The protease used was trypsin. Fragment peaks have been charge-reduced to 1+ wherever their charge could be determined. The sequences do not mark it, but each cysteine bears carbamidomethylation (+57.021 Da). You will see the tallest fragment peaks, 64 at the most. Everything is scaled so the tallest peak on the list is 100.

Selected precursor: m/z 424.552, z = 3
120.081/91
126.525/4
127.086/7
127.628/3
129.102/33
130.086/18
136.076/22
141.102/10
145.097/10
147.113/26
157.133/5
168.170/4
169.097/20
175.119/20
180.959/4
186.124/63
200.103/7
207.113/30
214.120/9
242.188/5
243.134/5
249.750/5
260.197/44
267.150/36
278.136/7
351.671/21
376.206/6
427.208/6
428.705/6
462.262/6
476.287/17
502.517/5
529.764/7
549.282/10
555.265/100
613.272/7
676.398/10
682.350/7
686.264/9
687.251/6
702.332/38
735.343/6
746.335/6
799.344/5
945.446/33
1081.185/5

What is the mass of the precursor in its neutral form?
Neutral mass: 1270.634 Da; formula: (m/z − 1.00728) × 3.

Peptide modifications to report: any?
Yes, report oxidation on M6.

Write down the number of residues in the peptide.
The peptide has 11 residues.

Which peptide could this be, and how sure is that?
NVIAQM[+15.9949]HSDLK
Probability: 99%

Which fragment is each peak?
129.102 y1-18, 130.086 y1-17, 147.113 y1, 186.124 a2, 214.120 b2, 242.188 y2-18, 260.197 y2, 428.705 y7-18^2, 462.262 y4, 529.764 y9^2, 682.350 y6-64, 746.335 y6, 945.446 y8

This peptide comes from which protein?
Uncharacterized protein LOC113495811 (LOC113495811, A0A7E5VR01, Trichoplusia ni), residues 98 to 108.

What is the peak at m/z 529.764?
For m/z 529.764, the assignment is y9^2: the last 9 residues (IAQMHSDLK), charge 2+.

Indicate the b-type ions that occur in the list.
b2.

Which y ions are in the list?
y1, y2, y4, y6, y8 and y9.